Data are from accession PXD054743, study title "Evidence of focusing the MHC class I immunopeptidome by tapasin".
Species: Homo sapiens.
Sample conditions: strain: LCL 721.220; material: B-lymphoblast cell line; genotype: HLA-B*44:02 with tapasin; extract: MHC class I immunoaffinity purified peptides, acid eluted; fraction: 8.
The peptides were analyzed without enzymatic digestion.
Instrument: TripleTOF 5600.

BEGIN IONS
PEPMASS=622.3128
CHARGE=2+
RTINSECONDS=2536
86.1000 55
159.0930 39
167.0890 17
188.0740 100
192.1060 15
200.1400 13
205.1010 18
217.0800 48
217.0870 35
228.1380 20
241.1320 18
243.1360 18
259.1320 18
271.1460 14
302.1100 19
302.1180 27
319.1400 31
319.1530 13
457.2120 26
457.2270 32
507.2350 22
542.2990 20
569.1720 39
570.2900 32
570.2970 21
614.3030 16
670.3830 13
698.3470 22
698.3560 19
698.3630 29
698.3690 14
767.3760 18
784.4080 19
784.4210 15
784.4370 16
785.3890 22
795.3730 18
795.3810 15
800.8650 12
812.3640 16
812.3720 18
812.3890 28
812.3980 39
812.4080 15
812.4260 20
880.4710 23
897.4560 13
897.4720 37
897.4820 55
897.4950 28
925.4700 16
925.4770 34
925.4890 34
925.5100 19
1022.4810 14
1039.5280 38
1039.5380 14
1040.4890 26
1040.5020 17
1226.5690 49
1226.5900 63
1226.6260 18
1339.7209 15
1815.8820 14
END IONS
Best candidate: REGNLQNLNW (confident)
Modified residues: none | Calculated monoisotopic mass: 1242.6105 Da | Precursor mass error: +0.4 ppm | Matched intensity: 22% | Backbone bonds with an ion: 6 of 9 | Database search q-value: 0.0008 | Observed mass: 1242.611 Da | Order not shown by the fragments: R1-N4
Fragment ions:
y1 +W: 205.1010
y2 +N: 319.1400
b4: 457.2120
b5 +L: 570.2970
b6 +Q: 698.3560
b7 +N: 812.3980
b8 +L: 925.4890
b9 +N: 1039.5280
y2-NH3: 302.1100
b7-NH3: 795.3730
a7: 784.4080
a8: 897.4950
imm. W: 159.0930